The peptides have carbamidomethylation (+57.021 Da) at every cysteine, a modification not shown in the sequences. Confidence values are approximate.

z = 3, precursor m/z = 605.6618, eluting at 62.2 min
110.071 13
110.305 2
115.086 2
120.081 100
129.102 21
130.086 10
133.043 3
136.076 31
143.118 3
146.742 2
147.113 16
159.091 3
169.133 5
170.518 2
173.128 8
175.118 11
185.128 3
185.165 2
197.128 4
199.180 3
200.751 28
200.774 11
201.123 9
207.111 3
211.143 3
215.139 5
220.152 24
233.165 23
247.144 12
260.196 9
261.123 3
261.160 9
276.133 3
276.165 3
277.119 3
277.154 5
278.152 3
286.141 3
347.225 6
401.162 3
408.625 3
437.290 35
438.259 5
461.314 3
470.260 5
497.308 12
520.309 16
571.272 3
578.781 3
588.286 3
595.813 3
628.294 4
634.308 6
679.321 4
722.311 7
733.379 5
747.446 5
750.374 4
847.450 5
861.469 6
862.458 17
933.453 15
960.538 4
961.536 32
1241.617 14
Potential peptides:
1. FLLSLPEHKDDPYLK - 90%
Mods: none
Monoisotopic mass: 1813.9614 Da
Precursor mass error: +1.2 ppm
Explained intensity: 43%
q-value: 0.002
From protein: 26S proteasome non-ATPase regulatory subunit 6 (552319, A0A7M7GXV2)
Location: 24-38
Protein's organism: Apis mellifera
Assigned peaks: y1 = 147.113, y2 = 260.196, y4 = 520.309, y6 = 750.374, y10 = 1241.617, b2 = 261.160, y1-18 = 129.102, y1-17 = 130.086, a2 = 233.165, int. PEHKDD = 722.311, imm(H) = 110.071, imm(F) = 120.081, imm(Y) = 136.076

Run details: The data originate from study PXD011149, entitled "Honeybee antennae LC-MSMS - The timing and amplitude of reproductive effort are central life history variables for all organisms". Species sampled: Apis mellifera. The proteins underwent trypsin digestion. The data come from Q Exactive.